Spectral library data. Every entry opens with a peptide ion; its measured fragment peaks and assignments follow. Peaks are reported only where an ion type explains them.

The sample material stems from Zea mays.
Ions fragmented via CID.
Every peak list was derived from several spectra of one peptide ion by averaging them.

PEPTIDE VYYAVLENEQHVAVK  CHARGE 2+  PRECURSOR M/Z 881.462
235.141 18 a2
263.135 19 b2
334.174 19 int. YAV
398.163 22 int. YYA
416.280 9 y4
426.193 37 b3
469.233 13 a4
497.232 100 b4
553.340 25 y5
596.297 37 b5
664.357 13 y6-NH3
681.390 30 y6
709.388 10 b6
750.385 62 y13++
810.435 19 y7
924.475 35 y8
1053.518 63 y9
1166.603 54 y10
1265.677 15 y11
1336.715 7 y12
1337.713 9 y12 isotope
1499.760 6 y13
Est. probability: 99%